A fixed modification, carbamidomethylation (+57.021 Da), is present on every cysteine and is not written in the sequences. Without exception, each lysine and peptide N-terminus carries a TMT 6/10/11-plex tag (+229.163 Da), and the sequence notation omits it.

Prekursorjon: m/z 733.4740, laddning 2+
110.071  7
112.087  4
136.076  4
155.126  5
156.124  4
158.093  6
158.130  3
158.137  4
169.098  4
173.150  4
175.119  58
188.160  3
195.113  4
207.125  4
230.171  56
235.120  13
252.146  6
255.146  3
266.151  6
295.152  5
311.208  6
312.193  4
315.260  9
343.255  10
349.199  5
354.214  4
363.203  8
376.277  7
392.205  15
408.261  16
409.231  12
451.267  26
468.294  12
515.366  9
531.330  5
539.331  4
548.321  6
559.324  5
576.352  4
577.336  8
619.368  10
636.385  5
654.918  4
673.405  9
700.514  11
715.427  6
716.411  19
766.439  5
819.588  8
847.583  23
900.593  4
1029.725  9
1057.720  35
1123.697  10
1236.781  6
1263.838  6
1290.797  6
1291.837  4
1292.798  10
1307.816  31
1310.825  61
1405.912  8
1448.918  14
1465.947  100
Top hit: IKFPLPHR
ID confidence: secure
Also possible: none in contention
Mods: only the fixed ones | Mass error: -0.0 ppm | Explained intensity: 52% | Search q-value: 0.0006 | Organism: Homo sapiens | Order not shown by the fragments: P4-L5, P6-H7
Peaks accounted for: imm H (110.07); imm R-NH3 (112.09); y_1-NH3 (158.09); y_1 (175.12); cleaved tag (230.17); y_2-NH3 (295.15); a_1 (315.26); b_1 (343.26); y_3-NH3 (392.21); y_3 (409.23); y_5 (619.37); b_2 (700.51); y_6 (766.44); a_3 (819.59); b_3 (847.58); a_5 (1029.73); b_5 (1057.72); y_7 (1123.70); a_7 (1263.84); b_7 (1291.84); parent (1465.95)

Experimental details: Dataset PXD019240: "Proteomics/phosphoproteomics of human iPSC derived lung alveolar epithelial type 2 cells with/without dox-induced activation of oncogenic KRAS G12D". Sample origin: Homo sapiens. Proteins were digested with trypsin. The mass spectrometer was Q Exactive HF-X. Peaks come from MaxQuant's processed lists, in which most multiply charged fragments are given as 1+.